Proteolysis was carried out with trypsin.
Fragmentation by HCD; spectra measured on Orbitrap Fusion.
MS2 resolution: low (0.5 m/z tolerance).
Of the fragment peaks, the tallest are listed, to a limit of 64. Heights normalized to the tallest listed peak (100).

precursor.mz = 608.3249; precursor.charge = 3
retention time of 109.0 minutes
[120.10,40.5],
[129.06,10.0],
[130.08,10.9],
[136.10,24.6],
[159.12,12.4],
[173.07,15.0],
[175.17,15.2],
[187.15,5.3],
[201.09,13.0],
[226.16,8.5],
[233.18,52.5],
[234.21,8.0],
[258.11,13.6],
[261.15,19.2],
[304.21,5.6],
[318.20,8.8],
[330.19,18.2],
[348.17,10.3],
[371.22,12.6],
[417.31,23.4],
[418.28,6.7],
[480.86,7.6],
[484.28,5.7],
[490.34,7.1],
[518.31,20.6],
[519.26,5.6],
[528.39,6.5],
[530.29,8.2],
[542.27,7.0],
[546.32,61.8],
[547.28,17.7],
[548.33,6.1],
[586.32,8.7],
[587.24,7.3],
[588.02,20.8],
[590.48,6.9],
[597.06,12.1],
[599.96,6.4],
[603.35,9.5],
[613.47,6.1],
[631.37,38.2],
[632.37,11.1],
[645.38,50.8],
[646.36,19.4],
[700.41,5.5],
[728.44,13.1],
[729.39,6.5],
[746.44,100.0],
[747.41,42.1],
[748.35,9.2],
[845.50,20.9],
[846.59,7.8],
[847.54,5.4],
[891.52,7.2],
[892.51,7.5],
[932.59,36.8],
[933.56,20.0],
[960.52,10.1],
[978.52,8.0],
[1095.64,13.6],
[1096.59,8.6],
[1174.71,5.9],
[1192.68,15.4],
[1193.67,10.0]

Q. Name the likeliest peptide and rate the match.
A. FLGAELPYSVTVEIER (99%)

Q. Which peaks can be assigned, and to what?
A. F immonium (120.10); Y immonium (136.10); y1 (175.17); a2 (233.18); b2 (261.15); y2 (304.21); b3 (318.20); b4-H2O (371.22); y3 (417.31); y3 isotope (418.28); b9-H2O++ (480.86); b5 (518.31); b5 isotope (519.26); y4-H2O (528.39); b10-H2O++ (530.29); y4 (546.32); y4 isotope (547.28); y10-H2O++ (588.02); y10++ (597.06); a6 (603.35); b6-H2O (613.47); b6 (631.37); b6 isotope (632.37); y5 (645.38); y5 isotope (646.36); a7 (700.41); b7 (728.44); y6 (746.44); y6 isotope (747.41); y7 (845.50); y7 isotope (846.59); b8 (891.52); y8 (932.59); y8 isotope (933.56); b9-H2O (960.52); b9 (978.52); y9 (1095.64); y9 isotope (1096.59); y10-H2O (1174.71); y10 (1192.68); y10 isotope (1193.67)

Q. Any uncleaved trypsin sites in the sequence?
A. None.

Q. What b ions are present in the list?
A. b2, b3, b5, b6, b7, b8 and b9.